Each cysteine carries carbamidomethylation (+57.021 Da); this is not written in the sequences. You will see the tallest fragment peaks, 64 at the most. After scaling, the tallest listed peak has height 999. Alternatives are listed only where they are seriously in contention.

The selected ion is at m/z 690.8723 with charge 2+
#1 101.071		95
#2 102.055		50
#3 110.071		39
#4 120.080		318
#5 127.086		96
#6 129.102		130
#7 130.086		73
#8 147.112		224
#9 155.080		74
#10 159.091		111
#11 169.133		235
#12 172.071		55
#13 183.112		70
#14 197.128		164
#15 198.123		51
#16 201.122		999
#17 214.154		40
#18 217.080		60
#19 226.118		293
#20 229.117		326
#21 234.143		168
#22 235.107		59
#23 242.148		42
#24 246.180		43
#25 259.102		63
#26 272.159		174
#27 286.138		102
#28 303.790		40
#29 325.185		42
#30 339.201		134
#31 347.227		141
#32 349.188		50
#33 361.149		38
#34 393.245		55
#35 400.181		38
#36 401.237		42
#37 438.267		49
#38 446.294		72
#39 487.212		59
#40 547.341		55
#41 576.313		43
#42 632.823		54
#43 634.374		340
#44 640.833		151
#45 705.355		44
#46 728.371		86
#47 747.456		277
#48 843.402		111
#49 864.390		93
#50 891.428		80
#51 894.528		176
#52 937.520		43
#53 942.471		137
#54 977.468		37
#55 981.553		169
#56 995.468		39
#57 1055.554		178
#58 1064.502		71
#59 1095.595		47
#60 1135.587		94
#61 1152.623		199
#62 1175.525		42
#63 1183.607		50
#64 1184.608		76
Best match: DLGNSFISTVLSK
Conf.: 99%
Alternative assignments: -
Modified residues: none
Chemical formula: C61H101N15O21
Precursor neutral mass: 1379.730 Da
Order not shown by the fragments: D1-L2
Labelled peaks: 147.112 -> y1+; 234.143 -> y2+; 347.227 -> y3+; 446.294 -> y4+; 547.341 -> y5+; 634.374 -> y6+; 747.456 -> y7+; 894.528 -> y8+; 981.553 -> y9+; 1095.595 -> y10+; 1152.623 -> y11+; 229.117 -> b2+; 286.138 -> b3+; 400.181 -> b4+; 487.212 -> b5+; 129.102 -> y1-H2O+; 130.086 -> y1-NH3+; 1135.587 -> y11-NH3+; 201.122 -> a2+; 172.071 -> GN internal; 235.107 -> SF internal; 259.102 -> GNS internal; 401.237 -> ISTV internal; 120.080 -> immonium F

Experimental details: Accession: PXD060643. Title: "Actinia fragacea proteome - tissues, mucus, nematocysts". The material is from Actinia fragacea. Experimental condition: extract: SDT buffer protein extract, trypsin digest. Protease for the digest: trypsin. The mass spectrometer used was Q Exactive HF, with HCD as the fragmentation method.